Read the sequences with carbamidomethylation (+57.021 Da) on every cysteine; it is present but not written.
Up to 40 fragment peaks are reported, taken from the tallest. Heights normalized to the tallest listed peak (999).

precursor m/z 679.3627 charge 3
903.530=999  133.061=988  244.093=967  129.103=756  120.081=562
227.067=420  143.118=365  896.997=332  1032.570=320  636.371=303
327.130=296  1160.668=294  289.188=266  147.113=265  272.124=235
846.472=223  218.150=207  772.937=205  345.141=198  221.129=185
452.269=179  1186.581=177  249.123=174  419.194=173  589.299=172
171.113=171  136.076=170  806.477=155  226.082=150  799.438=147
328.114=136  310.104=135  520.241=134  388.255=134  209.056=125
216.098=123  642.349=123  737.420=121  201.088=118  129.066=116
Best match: DQTFAEAIKEPGITFVAAK
Match probability: 0.99
Formula: C93H146N22O29
Calculated monoisotopic mass: 2035.0626 Da
Error: +1.8 ppm
Bonds covered: 13 of 18
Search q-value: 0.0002
Residues the ladder does not order: D1-Q2, E6-I8, G12-I13, T14-F15
Matched peaks:
903.530=999[y9]  133.061=988[n/a]  244.093=967[b2]  129.103=756[y1-H2O]  120.081=562[immonium F]
227.067=420[b2-NH3]  143.118=365[int GI-CO]  896.997=332[y17^2]  1032.570=320[y10]  636.371=303[y6]
327.130=296[b3-H2O]  1160.668=294[y11]  289.188=266[y3]  147.113=265[y1]  272.124=235[int AEA]
846.472=223[y16^2]  218.150=207[y2]  772.937=205[y15^2]  345.141=198[b3]  221.129=185[int TF-CO]
452.269=179[y9^2]  1186.581=177[n/a]  249.123=174[int TF]  419.194=173[int FAEA]  589.299=172[n/a]
171.113=171[int GI]  136.076=170[n/a]  806.477=155[y8]  226.082=150[b2-H2O]  799.438=147[n/a]
328.114=136[b3-NH3]  310.104=135[n/a]  520.241=134[n/a]  388.255=134[y4]  209.056=125[n/a]
216.098=123[a2]  642.349=123[n/a]  737.420=121[y14^2]  201.088=118[int AE]  129.066=116[n/a]

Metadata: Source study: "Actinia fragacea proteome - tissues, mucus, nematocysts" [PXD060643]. The sample was prepared from Actinia fragacea. Conditions of this sample: extract: SDT buffer protein extract, trypsin digest. Peptides were produced with trypsin as the protease. Recorded with HCD fragmentation (instrument: Q Exactive HF).